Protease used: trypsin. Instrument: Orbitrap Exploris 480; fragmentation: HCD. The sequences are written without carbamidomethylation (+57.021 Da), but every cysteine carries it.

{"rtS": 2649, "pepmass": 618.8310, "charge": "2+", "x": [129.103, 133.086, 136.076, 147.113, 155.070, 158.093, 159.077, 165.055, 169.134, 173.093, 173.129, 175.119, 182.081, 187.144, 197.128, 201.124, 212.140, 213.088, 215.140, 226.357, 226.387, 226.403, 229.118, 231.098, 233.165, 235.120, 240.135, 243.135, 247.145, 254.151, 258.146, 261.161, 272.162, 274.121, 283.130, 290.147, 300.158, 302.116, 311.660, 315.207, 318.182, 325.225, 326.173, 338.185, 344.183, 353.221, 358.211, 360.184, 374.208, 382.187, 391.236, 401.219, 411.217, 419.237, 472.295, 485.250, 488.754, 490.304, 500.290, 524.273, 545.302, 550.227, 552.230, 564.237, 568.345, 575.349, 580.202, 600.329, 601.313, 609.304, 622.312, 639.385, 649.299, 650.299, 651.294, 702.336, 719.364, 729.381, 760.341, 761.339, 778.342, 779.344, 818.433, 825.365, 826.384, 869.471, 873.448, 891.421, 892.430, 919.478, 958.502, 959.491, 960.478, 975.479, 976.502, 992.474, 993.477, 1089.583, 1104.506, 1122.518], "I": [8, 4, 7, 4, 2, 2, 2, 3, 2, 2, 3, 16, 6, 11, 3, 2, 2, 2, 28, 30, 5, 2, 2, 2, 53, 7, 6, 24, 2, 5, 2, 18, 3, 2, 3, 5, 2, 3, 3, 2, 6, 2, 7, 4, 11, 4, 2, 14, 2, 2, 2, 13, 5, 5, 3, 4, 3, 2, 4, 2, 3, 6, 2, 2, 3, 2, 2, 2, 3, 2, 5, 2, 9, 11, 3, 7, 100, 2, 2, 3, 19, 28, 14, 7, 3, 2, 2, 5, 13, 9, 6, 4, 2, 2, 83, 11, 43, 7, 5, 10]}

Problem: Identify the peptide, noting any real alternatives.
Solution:
#1 FLGTVPHFYR [0.99]

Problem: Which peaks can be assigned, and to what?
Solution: 175.119 = y1, 338.185 = y2, 485.250 = y3, 622.312 = y4, 719.364 = y5, 360.184 = y5^2+, 818.433 = y6, 919.478 = y7, 976.502 = y8, 488.754 = y8^2+, 1089.583 = y9, 545.302 = y9^2+, 261.161 = b2, 318.182 = b3, 158.093 = y1-NH3, 702.336 = y5-NH3, 401.219 = b4-H2O, 500.290 = b5-H2O, 233.165 = a2, 159.077 = int(GT), 169.134 = int(VP-CO), 173.129 = int(TV-CO), 197.128 = int(VP), 201.124 = int(TV), 235.120 = int(PH), 240.135 = int(GTV-H2O), 254.151 = int(LGT-H2O), 258.146 = int(GTV), 272.162 = int(LGT), 382.187 = int(PHF), 136.076 = imm(Y)